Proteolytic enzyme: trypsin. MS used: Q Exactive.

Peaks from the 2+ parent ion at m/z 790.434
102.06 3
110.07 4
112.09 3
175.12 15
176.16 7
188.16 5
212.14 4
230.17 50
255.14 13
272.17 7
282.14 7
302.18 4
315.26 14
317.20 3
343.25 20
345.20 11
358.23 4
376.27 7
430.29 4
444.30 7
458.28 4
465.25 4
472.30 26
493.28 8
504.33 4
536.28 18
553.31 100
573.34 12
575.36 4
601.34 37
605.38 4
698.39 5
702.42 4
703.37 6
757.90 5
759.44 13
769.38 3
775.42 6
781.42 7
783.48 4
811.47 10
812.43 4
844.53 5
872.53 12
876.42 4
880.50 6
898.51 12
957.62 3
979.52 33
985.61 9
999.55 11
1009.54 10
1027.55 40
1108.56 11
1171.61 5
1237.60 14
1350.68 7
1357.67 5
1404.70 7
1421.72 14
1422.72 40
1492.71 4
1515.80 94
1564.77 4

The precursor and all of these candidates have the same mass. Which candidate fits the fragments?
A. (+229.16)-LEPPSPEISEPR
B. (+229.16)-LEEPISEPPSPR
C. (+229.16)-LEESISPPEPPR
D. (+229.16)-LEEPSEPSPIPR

Candidate B, (+229.16)-LEEPISEPPSPR.

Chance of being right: 0.99
Identified fragments: 102.06 = imm E; 112.09 = imm R-NH3; 175.12 = y1; 230.17 = whole tag; 255.14 = y2-NH3; 272.17 = y2; 282.14 = int. PPS; 315.26 = a1; 343.25 = b1; 444.30 = a2; 472.30 = b2; 536.28 = y5-NH3; 553.31 = y5; 573.34 = a3; 601.34 = b3; 698.39 = b4; 769.38 = y7; 781.42 = prec-H2O 2+; 783.48 = a5; 811.47 = b5; 880.50 = b6-H2O; 898.51 = b6; 979.52 = y9; 999.55 = a7; 1009.54 = b7-H2O; 1027.55 = b7; 1108.56 = y10; 1237.60 = y11